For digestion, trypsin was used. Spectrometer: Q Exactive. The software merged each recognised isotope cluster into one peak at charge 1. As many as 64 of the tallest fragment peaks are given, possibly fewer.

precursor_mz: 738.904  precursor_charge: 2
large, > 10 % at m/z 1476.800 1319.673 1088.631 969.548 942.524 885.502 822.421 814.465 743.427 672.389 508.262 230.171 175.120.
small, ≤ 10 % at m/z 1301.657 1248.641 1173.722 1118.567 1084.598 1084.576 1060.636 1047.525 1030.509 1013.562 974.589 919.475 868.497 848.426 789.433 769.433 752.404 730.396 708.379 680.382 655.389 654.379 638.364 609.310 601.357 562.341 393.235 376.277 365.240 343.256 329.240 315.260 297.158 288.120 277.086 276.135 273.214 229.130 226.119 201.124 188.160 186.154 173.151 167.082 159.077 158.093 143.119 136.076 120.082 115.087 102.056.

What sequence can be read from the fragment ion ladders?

Precursor m/z 738.904, charge 2+, neutral mass 1475.793 Da.

y ions in order from the C-terminus, measured from water plus a proton (19.018):
y1 175.120: +156.102 = R
y? 655.389: +480.269 = residues not identified by this step
y? 769.433: +114.044 = N
y? 868.497: +99.064 = V
y? 969.548: +101.051 = T
y? 1084.576: +115.028 = D
From the last y ion to the intact peptide (MH+): 392.22 = Y with the terminal +229.16

In the b series, reading runs from the N-terminus and begins at a proton (1.007):
b1 393.235: +392.228 = Y with the terminal +229.16
b2 508.262: +115.027 = D
b3 609.310: +101.048 = T
b4 708.379: +99.069 = V
b5 822.421: +114.042 = N
b6 919.475: +97.054 = P
b7 1047.525: +128.050 = Q
b8 1118.567: +71.042 = A
MH+ - H2O - last b ion: 340.22 = residues not identified by this step

Between the cleavages of b 1118.567 and y 175.120, by the precursor mass: 184.12 = tentatively A + L/I, order unknown

Combined: [TMT6plex]-YDTVNPQA{184.12}R. These steps give only the mass of each gap.

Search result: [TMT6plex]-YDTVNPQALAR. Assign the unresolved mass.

The gap of 184.12 is LA, calculated 184.121.
Its calculated mass is 1475.794 Da, and the precursor gives 1475.793.

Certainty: 0.99
Peak labels: y1 (175.120), y6 (655.389), y7 (769.433), y8 (868.497), y9 (969.548), y10 (1084.576), b1 (393.235), b2 (508.262), b3 (609.310), b4 (708.379), b5 (822.421), b6 (919.475), b7 (1047.525), b8 (1118.567), y1-NH3 (158.093), y2-NH3 (229.130), y6-NH3 (638.364), y7-NH3 (752.404), b7-NH3 (1030.509), a1 (365.240), a4 (680.382), parent-NH3²⁺ (730.396), parent (1476.800), internal PQA (297.158), imm. Y (136.076), cleaved tag (230.171)